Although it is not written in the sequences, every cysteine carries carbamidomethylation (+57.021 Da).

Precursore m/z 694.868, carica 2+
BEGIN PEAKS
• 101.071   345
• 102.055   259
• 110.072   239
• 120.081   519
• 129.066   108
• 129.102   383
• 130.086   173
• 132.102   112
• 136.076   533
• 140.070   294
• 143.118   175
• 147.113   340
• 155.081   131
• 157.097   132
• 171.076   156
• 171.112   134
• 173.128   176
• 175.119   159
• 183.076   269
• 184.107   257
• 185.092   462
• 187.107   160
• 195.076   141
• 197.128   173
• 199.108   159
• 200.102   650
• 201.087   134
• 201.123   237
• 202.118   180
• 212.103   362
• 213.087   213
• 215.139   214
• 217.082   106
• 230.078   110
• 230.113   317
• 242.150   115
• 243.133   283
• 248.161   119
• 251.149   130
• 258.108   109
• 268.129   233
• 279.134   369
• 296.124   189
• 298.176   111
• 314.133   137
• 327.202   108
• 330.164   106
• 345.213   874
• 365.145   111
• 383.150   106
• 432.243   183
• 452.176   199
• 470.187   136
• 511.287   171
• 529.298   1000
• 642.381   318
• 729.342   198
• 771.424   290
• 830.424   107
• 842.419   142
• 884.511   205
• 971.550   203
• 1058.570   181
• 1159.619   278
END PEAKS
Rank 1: QTTSSLELPSPTK [confident]
Mods: none; Chemical formula: C59H101N15O23; Explained intensity: 58%; Cleavages seen: 10 of 12; Order not fixed by the main ion series: Q1-T2
Fragment assignments:
BEGIN PEAKS
• 101.071   345 (a1)
• 102.055   259 (imm. E)
• 110.072   239 (unassigned)
• 120.081   519 (unassigned)
• 129.066   108 (unassigned)
• 129.102   383 (y1-H2O)
• 130.086   173 (y1-NH3)
• 132.102   112 (unassigned)
• 136.076   533 (unassigned)
• 140.070   294 (unassigned)
• 143.118   175 (unassigned)
• 147.113   340 (y1)
• 155.081   131 (unassigned)
• 157.097   132 (internal PS-CO)
• 171.076   156 (unassigned)
• 171.112   134 (internal PT-CO)
• 173.128   176 (internal SL-CO)
• 175.119   159 (unassigned)
• 183.076   269 (unassigned)
• 184.107   257 (unassigned)
• 185.092   462 (internal PS)
• 187.107   160 (unassigned)
• 195.076   141 (unassigned)
• 197.128   173 (unassigned)
• 199.108   159 (internal PT)
• 200.102   650 (unassigned)
• 201.087   134 (unassigned)
• 201.123   237 (internal SL)
• 202.118   180 (a2)
• 212.103   362 (b2-H2O)
• 213.087   213 (b2-NH3)
• 215.139   214 (internal LE-CO)
• 217.082   106 (unassigned)
• 230.078   110 (unassigned)
• 230.113   317 (b2)
• 242.150   115 (unassigned)
• 243.133   283 (internal LE)
• 248.161   119 (y2)
• 251.149   130 (unassigned)
• 258.108   109 (unassigned)
• 268.129   233 (unassigned)
• 279.134   369 (unassigned)
• 296.124   189 (unassigned)
• 298.176   111 (internal LPS)
• 314.133   137 (b3-NH3)
• 327.202   108 (y3-H2O)
• 330.164   106 (internal SLE)
• 345.213   874 (y3)
• 365.145   111 (unassigned)
• 383.150   106 (unassigned)
• 432.243   183 (y4)
• 452.176   199 (unassigned)
• 470.187   136 (unassigned)
• 511.287   171 (y5-H2O)
• 529.298   1000 (y5)
• 642.381   318 (y6)
• 729.342   198 (b7-H2O)
• 771.424   290 (y7)
• 830.424   107 (unassigned)
• 842.419   142 (b8-H2O)
• 884.511   205 (y8)
• 971.550   203 (unassigned)
• 1058.570   181 (y10)
• 1159.619   278 (y11)
END PEAKS

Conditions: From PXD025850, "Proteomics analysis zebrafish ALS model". The sample was sourced from Danio rerio. Proteomics of 6 day old zebrafish larvae comparing a stable C9orf72 knockdown line (C9-miR, synthetic miRNA) with wild-type siblings. The study asks how reduced C9orf72 function alters the larval proteome in an ALS/FTD model. Sample conditions: material: whole larvae; time: 6 days post fertilization. Cleaved with trypsin. Run on Q Exactive.